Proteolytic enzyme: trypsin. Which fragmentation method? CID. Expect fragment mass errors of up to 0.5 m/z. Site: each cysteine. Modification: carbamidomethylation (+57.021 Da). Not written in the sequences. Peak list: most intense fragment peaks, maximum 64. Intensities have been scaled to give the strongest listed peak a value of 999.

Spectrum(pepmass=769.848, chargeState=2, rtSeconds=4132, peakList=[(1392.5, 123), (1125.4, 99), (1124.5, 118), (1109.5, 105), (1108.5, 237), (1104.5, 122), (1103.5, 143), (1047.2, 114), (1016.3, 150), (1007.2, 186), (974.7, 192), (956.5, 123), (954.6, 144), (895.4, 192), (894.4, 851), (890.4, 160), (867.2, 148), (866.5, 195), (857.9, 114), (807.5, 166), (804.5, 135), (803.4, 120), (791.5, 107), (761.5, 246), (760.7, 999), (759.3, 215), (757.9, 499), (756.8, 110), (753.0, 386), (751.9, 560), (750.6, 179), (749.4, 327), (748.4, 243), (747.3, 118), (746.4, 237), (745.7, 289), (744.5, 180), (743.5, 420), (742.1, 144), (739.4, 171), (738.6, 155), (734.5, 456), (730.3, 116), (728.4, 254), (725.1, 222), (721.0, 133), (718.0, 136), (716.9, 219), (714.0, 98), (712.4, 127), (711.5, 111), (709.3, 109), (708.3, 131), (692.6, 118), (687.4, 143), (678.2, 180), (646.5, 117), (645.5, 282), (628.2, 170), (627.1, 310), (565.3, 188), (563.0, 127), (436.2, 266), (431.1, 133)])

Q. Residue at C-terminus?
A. Lysine (K)

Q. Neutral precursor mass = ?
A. A neutral mass of 1537.681 Da follows from (m/z − 1.00728) × 2.

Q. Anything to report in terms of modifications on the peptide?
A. No modification to report.

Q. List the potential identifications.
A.
1. DDAETISELESMAK: 99%

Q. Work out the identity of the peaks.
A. precursor-H2O(2+) = 760.7, y(8) = 894.4, b(6)-H2O = 627.1, b(6) = 645.5, y(4) = 436.2, y(10) = 1108.5, y(8) iso1 = 895.4, y(5) = 565.3, y(6) = 678.2, b(6)-H2O iso1 = 628.2, y(7) = 807.5, b(10) = 1103.5, b(4) = 431.1, y(13)(2+) = 712.4, b(13) = 1392.5, b(9)-H2O = 956.5, b(10) iso1 = 1104.5, b(6) iso1 = 646.5, y(10) iso1 = 1109.5

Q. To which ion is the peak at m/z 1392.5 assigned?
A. The peak at m/z 1392.5 is b(13): the first 13 residues (DDAETISELESMA), charge 1+.

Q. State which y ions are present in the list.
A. y4, y5, y6, y7, y8, y10 and y13.

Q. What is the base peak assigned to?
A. m/z 760.7 = precursor-H2O(2+); the whole peptide after loss of water.

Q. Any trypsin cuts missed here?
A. Missed sites: 0.